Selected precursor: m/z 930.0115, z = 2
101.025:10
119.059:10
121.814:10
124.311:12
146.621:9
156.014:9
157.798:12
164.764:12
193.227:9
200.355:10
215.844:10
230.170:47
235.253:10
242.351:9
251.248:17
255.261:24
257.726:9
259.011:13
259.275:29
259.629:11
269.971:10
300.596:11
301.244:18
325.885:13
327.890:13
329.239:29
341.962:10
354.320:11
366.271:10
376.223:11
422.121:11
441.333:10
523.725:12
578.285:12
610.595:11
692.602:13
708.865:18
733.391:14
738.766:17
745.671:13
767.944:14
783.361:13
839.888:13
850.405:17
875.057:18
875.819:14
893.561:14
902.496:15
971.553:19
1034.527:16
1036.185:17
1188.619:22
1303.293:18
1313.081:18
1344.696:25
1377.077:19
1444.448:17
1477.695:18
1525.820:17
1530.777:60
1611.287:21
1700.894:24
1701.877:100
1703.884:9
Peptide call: (+229.16)-VWGVQTAQC(+57.02)AQIIR - probable
Modified residues: a TMT 6/10/11-plex tag on the N-terminus and carbamidomethylation on C9
Backbone bonds with an ion: 4 of 13
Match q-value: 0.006
Protein: Pre-mRNA-processing factor 19 (MGAL_10B061151, A0A8B6DEU6)
Protein positions: 293-306
Peak identities: 1530.777 y13; 230.170 intact tag; 329.239 b1; 1344.696 y12; 1188.619 y10; 971.553 b7; 301.244 a1

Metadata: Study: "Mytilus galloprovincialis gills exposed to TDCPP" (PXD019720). The sample was taken from Mytilus galloprovincialis. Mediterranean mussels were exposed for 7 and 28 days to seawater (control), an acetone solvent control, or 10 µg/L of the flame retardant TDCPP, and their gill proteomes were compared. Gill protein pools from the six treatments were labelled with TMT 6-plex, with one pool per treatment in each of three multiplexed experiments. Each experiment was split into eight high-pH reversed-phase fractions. Conditions of this sample: run type: fraction series; material: gills; mixed conditions: control, solvent control (acetone) and TDCPP 10 µg/L at 7 and 28 days; extract: high pH reversed-phase peptide fraction; fraction: fraction 8. Protein cleavage by trypsin. What were the spectra measured on? LTQ Orbitrap Elite.